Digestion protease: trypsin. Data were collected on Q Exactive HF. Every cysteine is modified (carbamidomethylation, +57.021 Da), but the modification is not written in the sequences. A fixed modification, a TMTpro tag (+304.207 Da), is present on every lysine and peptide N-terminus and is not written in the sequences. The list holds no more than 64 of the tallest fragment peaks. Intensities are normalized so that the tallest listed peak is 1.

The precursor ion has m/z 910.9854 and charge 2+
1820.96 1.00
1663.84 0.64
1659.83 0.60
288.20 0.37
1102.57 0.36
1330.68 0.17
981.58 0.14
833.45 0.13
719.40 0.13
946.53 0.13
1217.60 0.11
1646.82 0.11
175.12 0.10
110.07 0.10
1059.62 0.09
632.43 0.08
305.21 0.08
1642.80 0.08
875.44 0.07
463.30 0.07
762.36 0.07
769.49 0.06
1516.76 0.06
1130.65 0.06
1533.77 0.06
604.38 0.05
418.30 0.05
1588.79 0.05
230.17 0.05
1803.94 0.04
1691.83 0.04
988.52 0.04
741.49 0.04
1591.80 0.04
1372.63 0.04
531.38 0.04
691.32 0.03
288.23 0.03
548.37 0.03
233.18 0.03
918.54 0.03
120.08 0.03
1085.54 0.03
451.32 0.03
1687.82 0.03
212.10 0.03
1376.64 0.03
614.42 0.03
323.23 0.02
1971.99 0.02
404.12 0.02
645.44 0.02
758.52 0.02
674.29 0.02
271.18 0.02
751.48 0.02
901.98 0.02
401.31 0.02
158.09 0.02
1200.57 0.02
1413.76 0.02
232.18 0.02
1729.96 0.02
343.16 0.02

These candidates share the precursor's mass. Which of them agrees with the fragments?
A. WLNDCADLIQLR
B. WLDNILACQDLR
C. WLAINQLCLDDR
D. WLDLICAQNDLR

B, that is, WLDNILACQDLR. Count of matched b and y ions: 8 for A, 16 for B, 4 for C and 8 for D.

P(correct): 0.99
Labelled peaks: 158.09 -> y1-NH3, 175.12 -> y1, 271.18 -> y2-NH3, 288.20 -> y2, 305.21 -> tag ion, 343.16 -> internal LDN, 404.12 -> internal CQD, 463.30 -> a1, 604.38 -> b2, 674.29 -> y5-NH3, 691.32 -> y5, 719.40 -> b3, 762.36 -> y6, 833.45 -> b4, 875.44 -> y7, 901.98 -> prec-H2O^2, 918.54 -> a5, 946.53 -> b5, 988.52 -> y8, 1059.62 -> b6, 1085.54 -> y9-NH3, 1102.57 -> y9, 1130.65 -> b7, 1200.57 -> y10-NH3, 1217.60 -> y10, 1330.68 -> y11, 1533.77 -> b10, 1820.96 -> prec